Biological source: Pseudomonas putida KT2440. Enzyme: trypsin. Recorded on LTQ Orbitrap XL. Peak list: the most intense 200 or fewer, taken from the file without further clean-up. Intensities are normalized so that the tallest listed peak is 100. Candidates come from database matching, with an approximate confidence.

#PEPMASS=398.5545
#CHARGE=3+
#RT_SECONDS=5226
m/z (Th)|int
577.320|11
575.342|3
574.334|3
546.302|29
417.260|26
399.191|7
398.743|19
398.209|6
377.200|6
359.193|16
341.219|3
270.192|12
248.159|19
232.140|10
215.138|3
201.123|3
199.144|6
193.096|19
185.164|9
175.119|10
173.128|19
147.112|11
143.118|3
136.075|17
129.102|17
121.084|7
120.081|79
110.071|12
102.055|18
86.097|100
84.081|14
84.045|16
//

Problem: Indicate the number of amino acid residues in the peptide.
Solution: 10 residues long.

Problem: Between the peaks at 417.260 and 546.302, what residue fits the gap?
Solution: A gap of 129.042 fits glutamate (E), residue mass 129.043.

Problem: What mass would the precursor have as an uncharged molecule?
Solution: Take the m/z, subtract 1.00728, multiply what remains by 3, and you get 1192.642 Da.

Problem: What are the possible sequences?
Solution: RLFEASIETK (prob. 99%)

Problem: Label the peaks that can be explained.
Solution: Imm-E-H2O 84.045, Imm-K-NH3 84.081, Imm-L/I 86.097, Imm-E 102.055, Imm-F 120.081, Imm-F iso1 121.084, y1-H2O 129.102, y1 147.112, internal-SI-CO 173.128, internal-SI 201.123, y2 248.159, b2 270.192, y3-H2O 359.193, y3 377.200, b3 417.260, b4 546.302, y5 577.320

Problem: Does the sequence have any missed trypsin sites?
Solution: It contains 1, located after R1.